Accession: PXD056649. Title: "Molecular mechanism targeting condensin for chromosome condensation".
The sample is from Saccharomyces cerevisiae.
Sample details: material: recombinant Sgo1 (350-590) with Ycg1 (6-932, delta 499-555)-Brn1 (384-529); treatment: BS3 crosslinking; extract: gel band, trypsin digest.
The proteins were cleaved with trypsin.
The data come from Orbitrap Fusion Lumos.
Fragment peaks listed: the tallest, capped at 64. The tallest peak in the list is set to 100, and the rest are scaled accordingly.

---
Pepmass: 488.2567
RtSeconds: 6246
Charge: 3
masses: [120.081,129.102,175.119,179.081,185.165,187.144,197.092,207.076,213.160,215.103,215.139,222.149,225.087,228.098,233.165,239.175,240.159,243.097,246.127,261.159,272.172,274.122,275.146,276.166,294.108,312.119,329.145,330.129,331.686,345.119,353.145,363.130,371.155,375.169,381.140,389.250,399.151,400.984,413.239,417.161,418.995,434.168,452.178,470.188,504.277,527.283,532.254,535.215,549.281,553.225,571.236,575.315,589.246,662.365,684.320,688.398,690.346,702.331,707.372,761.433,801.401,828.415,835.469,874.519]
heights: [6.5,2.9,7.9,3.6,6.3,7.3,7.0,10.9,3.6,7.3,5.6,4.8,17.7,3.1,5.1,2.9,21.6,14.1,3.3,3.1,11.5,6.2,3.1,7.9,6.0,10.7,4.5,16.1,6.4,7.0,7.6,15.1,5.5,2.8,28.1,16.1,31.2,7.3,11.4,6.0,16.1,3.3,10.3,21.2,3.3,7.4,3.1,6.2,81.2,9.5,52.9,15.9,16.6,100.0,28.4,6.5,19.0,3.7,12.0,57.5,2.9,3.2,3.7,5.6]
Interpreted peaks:
175.119,y1 +R
549.281,y5
275.146,y5^2
761.433,y7 +LV
874.519,y8 +I
589.246,b5
702.331,b6 +I
532.254,y5-NH3
571.236,b5-H2O
684.320,b6-H2O
375.169,internal-VSGM
Suggested sequence: WM(ox)APSILVVSGMR, 50%; or WM(ox)APSIVLVSGMR, 25%
Precursor neutral mass: 1461.748 Da